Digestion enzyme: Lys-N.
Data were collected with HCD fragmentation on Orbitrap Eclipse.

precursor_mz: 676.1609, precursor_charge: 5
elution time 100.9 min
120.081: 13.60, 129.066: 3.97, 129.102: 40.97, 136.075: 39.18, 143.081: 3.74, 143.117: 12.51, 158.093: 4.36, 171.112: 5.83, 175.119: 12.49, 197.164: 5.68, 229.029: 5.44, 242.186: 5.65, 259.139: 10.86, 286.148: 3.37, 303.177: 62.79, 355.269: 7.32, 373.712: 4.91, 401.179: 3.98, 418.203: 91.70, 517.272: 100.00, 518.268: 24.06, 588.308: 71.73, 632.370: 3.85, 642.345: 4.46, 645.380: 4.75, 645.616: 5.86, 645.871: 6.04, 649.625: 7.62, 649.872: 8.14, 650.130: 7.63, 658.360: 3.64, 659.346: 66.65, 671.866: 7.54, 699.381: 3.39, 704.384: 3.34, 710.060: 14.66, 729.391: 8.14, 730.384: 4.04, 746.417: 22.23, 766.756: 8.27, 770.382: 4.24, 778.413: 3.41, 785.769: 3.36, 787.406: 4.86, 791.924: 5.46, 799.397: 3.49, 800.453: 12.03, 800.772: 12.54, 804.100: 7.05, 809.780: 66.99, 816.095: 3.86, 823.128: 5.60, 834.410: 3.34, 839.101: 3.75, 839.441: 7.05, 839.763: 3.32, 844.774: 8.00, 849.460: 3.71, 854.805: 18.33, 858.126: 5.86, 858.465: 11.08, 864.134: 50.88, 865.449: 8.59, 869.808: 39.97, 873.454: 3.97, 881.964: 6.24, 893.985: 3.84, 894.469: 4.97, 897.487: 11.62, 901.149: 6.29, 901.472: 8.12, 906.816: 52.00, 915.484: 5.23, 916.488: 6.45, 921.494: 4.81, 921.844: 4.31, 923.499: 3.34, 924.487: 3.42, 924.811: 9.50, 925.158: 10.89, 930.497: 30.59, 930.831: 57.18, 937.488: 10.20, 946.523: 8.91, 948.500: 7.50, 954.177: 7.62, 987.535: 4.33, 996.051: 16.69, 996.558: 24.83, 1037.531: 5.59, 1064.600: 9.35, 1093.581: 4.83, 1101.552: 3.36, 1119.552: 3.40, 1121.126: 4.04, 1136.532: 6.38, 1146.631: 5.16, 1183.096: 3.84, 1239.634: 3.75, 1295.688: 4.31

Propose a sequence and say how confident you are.
KLLYNNVSNFGRLASTLVHLGEYQAAVDGAR
Probability correct: 0.99

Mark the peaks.
  175.119 y1 +R
  303.177 y3 +GA
  418.203 y4 +D
  517.272 y5 +V
  259.139 y5^2
  588.308 y6 +A
  659.346 y7 +A
  787.406 y8 +Q
  1136.532 y11 +GEY
  844.774 y24^3
  242.186 b2 +KL
  355.269 b3 +L
  632.370 b5 +YN
  746.417 b6 +N
  373.712 b6^2
  946.523 b17^2
  996.051 b18^2 +V
  710.060 b19^3 +H
  1121.126 b20^2 +L
  766.756 b21^3 +G
  809.780 b22^3 +E
  1295.688 b23^2 +Y
  864.134 b23^3
  906.816 b24^3 +Q
  930.497 b25^3 +A
  954.177 b26^3 +A
  158.093 y1-NH3
  286.148 y3-NH3
  401.179 y4-NH3
  770.382 y8-NH3
  729.391 b6-NH3
  915.484 b8-NH3
  987.535 b18-NH3^2
  129.066 internal GA
  143.081 internal AA
  143.117 internal LG-CO
  171.112 internal LG
  120.081 imm F
  136.075 imm Y
  930.831 b25^3 isotope
  996.558 b18^2 isotope